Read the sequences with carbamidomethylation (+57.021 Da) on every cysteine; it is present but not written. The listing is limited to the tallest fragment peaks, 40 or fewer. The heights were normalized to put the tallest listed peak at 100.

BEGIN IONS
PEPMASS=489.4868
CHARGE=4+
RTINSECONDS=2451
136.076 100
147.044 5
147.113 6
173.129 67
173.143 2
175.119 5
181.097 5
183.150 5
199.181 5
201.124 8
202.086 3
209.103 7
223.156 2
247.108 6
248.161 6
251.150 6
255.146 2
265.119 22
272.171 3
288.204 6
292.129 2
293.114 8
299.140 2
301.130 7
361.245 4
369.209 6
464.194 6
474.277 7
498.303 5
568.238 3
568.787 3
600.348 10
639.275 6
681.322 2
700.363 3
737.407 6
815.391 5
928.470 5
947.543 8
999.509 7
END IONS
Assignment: SIYEYYHALDSDHLTK (0.99)
Monoisotopic mass: 1953.9109 Da | Intensity explained: 74% | Bonds covered: 10 of 15 | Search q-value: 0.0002 | Protein's organism: Homo sapiens
Peak annotations: imm Y (136.076) | a2 (173.129) | int(YE-CO) (265.119) | b2 (201.124) | int(YE) (293.114) | y9 (999.509) | int(HA) (209.103) | int(YH) (301.130) | int(HL) (251.150) | int(YYH) (464.194) | y2 (248.161) | y1 (147.113) | y8 (928.470) | y7 (815.391) | y4 (498.303) | y3 (361.245) | y10++ (568.787) | y6 (700.363) | int(HL-CO) (223.156)

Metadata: The sample is from Homo sapiens. Conditions of this sample: material: in vitro kinase reaction (recombinant GST-HIF1a); treatment: kinase: PLK1 T210D (active). The protein sample was treated with trypsin for digestion. Spectra were acquired by HCD fragmentation; the instrument was Q Exactive.